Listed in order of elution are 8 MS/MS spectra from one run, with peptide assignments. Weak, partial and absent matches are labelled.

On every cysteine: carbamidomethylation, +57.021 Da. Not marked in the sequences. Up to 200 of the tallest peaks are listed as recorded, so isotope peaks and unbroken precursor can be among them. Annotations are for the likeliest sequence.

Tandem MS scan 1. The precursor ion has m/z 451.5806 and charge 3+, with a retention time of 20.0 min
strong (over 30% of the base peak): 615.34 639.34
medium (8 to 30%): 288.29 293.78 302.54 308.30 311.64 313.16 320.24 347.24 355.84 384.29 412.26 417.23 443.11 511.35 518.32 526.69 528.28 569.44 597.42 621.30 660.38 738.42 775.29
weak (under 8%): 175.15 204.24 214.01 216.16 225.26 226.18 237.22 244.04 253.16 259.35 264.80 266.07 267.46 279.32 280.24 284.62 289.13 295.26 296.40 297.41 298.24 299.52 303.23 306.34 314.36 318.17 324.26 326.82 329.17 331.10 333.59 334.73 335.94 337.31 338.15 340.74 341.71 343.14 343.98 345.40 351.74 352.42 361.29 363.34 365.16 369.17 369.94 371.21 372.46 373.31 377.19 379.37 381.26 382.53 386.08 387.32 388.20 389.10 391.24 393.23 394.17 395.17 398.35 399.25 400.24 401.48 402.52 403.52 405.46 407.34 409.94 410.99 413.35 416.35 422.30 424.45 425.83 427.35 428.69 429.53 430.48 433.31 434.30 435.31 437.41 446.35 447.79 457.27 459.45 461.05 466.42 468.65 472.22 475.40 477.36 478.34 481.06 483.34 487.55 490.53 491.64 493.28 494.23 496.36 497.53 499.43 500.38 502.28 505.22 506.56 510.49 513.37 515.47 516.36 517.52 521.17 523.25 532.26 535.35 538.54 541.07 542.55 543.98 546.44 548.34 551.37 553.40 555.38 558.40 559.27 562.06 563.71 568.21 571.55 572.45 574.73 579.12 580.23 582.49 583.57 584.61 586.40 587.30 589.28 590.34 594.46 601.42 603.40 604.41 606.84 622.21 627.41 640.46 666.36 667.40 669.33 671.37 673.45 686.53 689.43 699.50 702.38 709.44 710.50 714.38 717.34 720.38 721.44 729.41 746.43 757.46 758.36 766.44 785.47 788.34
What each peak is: {"308.30": "y(7)++", "313.16": "y(10)+++", "318.17": "b(3)+", "384.29": "y(12)+++", "412.26": "y(9)++ or y(4)-H2O+", "417.23": "b(4)+", "518.32": "y(11)++", "558.40": "y(6)+", "559.27": "y(6)+ isotope", "615.34": "y(7)+", "639.34": "a(6)+", "667.40": "b(6)+", "738.42": "b(7)+"}
Call: TTDVIHAGGALAAR
ID confidence: 0.40
Next best: none of these (0.60)

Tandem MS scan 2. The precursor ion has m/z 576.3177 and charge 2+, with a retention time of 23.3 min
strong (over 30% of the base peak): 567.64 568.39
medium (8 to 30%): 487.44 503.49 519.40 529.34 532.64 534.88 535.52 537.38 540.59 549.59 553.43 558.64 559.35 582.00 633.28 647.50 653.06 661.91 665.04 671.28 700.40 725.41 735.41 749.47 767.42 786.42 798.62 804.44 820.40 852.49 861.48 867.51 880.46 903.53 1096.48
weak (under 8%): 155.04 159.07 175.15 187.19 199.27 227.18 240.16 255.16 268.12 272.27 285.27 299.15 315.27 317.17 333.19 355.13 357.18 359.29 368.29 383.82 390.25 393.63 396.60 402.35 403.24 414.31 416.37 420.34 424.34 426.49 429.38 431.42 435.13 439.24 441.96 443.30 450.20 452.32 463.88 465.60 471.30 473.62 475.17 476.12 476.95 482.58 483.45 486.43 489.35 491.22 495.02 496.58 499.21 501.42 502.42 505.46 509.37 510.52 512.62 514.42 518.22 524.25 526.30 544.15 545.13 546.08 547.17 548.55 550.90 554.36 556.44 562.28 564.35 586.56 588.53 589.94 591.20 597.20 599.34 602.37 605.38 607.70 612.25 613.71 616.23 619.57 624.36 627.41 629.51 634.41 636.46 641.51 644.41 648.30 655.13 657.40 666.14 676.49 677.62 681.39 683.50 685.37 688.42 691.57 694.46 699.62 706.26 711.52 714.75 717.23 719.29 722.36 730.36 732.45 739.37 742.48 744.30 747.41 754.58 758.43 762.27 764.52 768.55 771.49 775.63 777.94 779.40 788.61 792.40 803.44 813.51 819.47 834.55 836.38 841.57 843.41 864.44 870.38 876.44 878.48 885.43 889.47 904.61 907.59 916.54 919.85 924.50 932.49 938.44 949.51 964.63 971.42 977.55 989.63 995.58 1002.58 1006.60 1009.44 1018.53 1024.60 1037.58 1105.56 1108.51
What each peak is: {"175.15": "y(1)+", "553.43": "y(5)+", "554.36": "y(5)+ isotope", "567.64": "precursor-H2O++", "599.34": "b(5)+", "725.41": "b(7)-H2O+", "749.47": "y(7)-H2O+", "767.42": "y(7)+", "768.55": "y(7)+ isotope", "852.49": "a(8)+", "880.46": "y(8)+ or b(8)+"}
Call: RDITLSGHPR
ID confidence: 0.25
Next best: DRQSPPPAKR (0.05); none of these (0.70)

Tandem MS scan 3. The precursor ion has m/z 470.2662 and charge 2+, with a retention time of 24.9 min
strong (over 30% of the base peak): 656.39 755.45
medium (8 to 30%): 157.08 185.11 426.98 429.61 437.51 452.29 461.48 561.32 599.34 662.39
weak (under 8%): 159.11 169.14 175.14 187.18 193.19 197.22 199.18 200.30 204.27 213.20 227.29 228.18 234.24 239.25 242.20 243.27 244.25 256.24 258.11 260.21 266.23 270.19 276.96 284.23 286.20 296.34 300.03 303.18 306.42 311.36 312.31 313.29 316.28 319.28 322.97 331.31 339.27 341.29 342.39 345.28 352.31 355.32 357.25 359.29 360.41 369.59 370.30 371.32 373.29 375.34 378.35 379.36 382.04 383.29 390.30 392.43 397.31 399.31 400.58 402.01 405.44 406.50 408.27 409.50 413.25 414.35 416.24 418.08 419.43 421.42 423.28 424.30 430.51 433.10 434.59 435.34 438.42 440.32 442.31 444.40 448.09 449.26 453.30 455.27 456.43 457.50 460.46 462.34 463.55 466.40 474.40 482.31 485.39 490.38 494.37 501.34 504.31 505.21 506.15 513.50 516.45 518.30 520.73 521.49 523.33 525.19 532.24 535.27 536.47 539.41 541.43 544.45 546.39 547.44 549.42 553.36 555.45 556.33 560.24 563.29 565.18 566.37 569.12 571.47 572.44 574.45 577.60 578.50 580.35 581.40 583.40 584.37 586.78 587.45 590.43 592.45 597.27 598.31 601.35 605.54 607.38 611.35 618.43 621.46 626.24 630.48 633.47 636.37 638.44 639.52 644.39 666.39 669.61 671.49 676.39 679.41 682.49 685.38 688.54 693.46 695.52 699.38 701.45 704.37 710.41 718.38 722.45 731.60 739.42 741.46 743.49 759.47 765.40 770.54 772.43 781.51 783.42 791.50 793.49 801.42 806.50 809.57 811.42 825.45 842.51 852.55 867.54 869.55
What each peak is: {"157.08": "a(2)+ or y(1)-H2O+", "175.14": "y(1)+", "185.11": "b(2)+", "373.29": "y(3)+", "426.98": "y(8)++", "452.29": "b(5)-H2O+ or y(4)-H2O+", "461.48": "precursor-H2O++", "599.34": "y(5)+", "656.39": "y(6)+", "666.39": "b(7)+", "755.45": "y(7)+", "765.40": "b(8)+", "852.55": "y(8)+"}
Call: SPVGEPVVR
ID confidence: 0.90

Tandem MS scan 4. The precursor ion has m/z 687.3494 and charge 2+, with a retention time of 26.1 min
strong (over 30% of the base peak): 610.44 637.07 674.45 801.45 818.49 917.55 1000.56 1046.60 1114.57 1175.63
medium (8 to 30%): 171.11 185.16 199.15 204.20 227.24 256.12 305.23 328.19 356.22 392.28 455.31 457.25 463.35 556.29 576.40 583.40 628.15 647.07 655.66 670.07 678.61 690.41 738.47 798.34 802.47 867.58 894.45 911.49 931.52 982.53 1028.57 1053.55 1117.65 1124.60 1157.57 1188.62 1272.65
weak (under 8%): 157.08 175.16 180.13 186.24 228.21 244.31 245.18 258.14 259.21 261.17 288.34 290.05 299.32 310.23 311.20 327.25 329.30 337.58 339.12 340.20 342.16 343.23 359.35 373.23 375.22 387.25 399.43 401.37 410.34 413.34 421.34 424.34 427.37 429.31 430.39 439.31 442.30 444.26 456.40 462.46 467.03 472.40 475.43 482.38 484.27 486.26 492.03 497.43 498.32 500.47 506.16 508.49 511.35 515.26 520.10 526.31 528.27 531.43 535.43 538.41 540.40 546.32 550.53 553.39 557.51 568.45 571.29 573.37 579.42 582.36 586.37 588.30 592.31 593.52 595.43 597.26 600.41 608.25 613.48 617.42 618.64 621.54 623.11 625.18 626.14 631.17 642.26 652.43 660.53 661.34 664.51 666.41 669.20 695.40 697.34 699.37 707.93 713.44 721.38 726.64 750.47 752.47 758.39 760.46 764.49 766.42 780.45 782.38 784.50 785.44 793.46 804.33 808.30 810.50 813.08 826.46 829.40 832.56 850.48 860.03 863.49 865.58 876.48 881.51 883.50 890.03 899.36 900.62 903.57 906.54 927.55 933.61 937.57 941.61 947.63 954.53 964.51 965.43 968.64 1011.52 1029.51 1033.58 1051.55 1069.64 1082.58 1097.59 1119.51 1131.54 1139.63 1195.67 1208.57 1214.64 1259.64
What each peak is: {"171.11": "a(2)+", "175.16": "y(1)+", "199.15": "b(2)+", "310.23": "b(3)-H2O+", "328.19": "b(3)+", "429.31": "a(4)+", "439.31": "b(4)-H2O+", "457.25": "b(4)+", "538.41": "b(5)-H2O+", "556.29": "b(5)+", "674.45": "y(6)+", "678.61": "precursor-H2O++", "713.44": "y(7)-H2O+", "801.45": "y(8)-NH3+", "802.47": "y(8)-NH3+ isotope", "818.49": "y(8)+", "917.55": "y(9)+", "1028.57": "y(10)-H2O+", "1046.60": "y(10)+", "1157.57": "y(11)-H2O+", "1175.63": "y(11)+"}
Call: VVEEVSGLEAGER
ID confidence: 0.25
Next best: VVEVESGLEAGER (0.25); none of these (0.50)

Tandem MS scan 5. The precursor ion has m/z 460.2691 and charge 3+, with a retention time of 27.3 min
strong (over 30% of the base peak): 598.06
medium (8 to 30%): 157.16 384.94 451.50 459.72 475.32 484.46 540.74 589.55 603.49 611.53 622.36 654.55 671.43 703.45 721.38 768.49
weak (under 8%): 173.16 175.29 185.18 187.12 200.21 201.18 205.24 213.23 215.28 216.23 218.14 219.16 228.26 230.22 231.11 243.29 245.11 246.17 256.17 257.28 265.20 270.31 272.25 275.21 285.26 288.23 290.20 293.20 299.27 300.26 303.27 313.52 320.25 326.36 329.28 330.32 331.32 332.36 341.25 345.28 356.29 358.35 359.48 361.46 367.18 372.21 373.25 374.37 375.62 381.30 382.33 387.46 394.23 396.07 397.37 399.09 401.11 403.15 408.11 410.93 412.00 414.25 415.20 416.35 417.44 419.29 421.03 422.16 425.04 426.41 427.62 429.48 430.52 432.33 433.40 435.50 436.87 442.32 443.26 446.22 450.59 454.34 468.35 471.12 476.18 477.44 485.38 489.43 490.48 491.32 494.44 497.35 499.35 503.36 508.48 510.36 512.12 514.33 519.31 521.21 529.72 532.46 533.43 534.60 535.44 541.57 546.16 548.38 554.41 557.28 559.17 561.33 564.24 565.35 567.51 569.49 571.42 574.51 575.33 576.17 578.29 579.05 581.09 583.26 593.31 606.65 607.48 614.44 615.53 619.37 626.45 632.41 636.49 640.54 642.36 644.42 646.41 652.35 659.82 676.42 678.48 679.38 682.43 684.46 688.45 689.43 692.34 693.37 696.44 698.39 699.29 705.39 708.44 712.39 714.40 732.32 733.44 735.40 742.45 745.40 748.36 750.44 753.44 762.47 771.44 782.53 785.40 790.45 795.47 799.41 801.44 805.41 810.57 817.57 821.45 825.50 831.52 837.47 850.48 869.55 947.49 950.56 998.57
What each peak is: {"157.16": "a(2)+ or y(1)-H2O+", "185.18": "b(2)+", "299.27": "b(3)+", "432.33": "y(4)+", "433.40": "y(4)+ isotope", "475.32": "y(8)-H2O++", "484.46": "y(8)++", "540.74": "y(9)++", "598.06": "y(10)++", "654.55": "y(11)++", "698.39": "y(6)+", "699.29": "y(6)+ isotope"}
Call: AINLLREHGISR
ID confidence: 0.99

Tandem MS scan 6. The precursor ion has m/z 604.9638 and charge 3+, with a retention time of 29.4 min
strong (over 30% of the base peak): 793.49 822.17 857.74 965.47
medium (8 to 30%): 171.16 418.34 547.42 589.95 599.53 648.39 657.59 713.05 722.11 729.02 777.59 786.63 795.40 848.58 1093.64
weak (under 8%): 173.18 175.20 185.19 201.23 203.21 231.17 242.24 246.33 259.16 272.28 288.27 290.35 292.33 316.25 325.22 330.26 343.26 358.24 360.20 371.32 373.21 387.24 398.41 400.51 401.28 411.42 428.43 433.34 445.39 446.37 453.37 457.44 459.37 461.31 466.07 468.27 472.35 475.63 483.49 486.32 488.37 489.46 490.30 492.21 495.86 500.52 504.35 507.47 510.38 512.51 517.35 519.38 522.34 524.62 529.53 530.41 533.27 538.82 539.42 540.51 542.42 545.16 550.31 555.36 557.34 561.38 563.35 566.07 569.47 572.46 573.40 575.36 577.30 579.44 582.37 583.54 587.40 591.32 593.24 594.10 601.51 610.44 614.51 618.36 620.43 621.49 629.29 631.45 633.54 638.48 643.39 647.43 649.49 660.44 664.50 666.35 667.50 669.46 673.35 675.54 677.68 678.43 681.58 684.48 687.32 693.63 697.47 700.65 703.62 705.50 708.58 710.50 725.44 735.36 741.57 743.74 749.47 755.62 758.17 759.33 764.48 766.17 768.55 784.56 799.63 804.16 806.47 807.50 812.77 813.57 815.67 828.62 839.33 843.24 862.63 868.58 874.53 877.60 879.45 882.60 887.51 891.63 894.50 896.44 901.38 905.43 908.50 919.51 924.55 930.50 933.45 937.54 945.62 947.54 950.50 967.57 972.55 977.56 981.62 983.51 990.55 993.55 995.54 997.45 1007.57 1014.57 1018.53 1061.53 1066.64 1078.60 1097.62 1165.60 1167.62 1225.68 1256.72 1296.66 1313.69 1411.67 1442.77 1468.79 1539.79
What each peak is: no ion series assigned
Call: unidentified

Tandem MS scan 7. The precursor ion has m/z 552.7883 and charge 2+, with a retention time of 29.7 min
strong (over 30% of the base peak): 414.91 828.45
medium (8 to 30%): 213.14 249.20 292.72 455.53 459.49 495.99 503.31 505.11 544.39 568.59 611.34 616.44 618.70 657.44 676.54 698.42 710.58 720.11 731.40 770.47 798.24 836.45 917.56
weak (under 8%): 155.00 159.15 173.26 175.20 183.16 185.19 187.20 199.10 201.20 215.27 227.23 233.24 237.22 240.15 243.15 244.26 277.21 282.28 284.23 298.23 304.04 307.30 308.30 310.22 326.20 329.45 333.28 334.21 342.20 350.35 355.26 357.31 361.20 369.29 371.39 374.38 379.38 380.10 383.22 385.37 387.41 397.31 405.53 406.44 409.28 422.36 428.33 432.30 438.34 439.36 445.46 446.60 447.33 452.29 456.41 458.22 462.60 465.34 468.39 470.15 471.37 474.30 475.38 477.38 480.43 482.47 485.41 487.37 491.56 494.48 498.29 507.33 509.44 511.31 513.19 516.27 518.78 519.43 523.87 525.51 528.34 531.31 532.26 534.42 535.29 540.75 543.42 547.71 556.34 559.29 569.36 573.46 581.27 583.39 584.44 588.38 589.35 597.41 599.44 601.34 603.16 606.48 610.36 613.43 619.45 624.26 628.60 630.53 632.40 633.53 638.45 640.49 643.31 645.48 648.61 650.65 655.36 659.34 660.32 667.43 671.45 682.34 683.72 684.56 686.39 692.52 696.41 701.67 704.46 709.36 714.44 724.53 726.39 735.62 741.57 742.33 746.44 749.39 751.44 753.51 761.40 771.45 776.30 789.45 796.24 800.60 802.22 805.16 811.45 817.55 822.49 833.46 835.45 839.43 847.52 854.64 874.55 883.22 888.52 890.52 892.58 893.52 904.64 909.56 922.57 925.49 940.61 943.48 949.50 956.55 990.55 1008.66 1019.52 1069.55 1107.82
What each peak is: {"175.20": "y(1)+", "249.20": "a(2)+", "277.21": "b(2)+", "361.20": "y(3)+", "414.91": "y(8)++", "432.30": "y(4)+", "503.31": "y(5)+", "616.44": "y(6)+", "655.36": "b(6)-H2O+", "731.40": "y(7)+", "828.45": "y(8)+"}
Call: YLPDIAAGER
ID confidence: 0.98

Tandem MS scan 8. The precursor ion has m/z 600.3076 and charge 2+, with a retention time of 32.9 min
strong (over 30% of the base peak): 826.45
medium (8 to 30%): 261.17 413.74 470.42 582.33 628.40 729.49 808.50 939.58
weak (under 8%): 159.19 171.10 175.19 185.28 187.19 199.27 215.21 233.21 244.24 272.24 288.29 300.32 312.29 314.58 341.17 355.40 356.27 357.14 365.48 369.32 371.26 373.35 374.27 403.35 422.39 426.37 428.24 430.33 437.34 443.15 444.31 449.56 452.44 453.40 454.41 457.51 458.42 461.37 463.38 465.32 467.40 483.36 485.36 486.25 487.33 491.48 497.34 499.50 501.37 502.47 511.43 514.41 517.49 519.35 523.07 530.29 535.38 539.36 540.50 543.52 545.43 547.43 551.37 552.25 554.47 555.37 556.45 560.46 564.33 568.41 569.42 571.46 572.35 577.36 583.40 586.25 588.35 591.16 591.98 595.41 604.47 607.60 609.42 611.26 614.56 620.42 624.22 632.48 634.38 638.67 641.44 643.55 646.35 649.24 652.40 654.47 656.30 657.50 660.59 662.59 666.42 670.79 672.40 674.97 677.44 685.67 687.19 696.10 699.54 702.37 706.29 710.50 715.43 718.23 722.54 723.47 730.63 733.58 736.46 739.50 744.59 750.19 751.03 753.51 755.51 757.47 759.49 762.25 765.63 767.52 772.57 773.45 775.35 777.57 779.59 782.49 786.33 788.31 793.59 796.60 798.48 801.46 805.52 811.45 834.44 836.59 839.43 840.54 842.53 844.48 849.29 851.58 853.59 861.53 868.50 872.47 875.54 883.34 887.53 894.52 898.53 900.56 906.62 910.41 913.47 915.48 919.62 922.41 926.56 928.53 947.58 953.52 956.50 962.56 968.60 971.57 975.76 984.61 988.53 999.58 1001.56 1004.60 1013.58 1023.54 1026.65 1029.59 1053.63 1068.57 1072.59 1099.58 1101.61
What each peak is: {"175.19": "y(1)+", "261.17": "b(2)+", "288.29": "y(2)+", "374.27": "b(3)+", "403.35": "y(3)+", "413.74": "y(7)++", "470.42": "y(8)++", "572.35": "b(5)+", "628.40": "y(5)+", "729.49": "y(6)+", "730.63": "y(6)+ isotope", "808.50": "y(7)-H2O+", "826.45": "y(7)+", "939.58": "y(8)+"}
Call: MELPTPQDLR
ID confidence: 0.95

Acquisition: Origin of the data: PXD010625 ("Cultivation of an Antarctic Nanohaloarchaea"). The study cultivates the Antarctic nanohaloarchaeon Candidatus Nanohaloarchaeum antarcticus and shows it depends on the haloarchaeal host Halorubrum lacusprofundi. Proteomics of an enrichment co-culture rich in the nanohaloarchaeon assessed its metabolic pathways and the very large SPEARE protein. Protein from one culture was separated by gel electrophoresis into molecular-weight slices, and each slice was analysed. Sample details: run type: fraction series; organism: Candidatus Nanohaloarchaeum antarcticus with Halorubrum lacusprofundi (enrichment co-culture); material: cells (whole cell protein extract); extract: SDS-PAGE gel slice, in-gel trypsin digest; fraction: gel slice below 52 kDa. Digested with trypsin. MS/MS acquired on Orbitrap Fusion Lumos. Fragment tolerance: 0.5 m/z.